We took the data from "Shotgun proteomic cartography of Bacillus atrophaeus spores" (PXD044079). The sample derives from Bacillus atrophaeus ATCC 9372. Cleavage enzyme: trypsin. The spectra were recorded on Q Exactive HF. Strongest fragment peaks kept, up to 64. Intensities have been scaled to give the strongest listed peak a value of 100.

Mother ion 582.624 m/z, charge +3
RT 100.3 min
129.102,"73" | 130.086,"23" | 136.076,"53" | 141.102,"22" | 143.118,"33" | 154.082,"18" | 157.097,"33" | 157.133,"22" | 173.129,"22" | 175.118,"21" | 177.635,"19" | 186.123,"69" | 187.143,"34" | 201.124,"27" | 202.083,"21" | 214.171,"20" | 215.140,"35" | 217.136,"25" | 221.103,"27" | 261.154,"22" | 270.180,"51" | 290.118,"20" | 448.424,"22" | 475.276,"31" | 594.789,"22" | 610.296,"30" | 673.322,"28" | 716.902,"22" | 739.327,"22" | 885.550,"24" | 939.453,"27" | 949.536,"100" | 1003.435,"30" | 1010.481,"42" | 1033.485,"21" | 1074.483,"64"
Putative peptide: VGLMGTIADTLM(ox)EHGGK
Reliability: 0.90
Elemental formula: C73H124N20O25S2; Matched intensity: 41%; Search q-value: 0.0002; From protein: Cytokinin riboside 5'-monophosphate phosphoribohydrolase (BATR1942_15220, A0ABM5M1N2); Protein positions: 43-59; Order taken from the database: V1-G2, G5-I7, A8-H14, G15-K17
Annotated peaks: 129.102 a2, 130.086 y1-NH3, 157.097 b2, 186.123 y2-H2O, 261.154 y3, 270.180 b3, 290.118 internal MGT, 610.296 y6-CH4SO, 673.322 y13++, 939.453 y9-CH4SO, 1010.481 y10-CH4SO, 1074.483 y10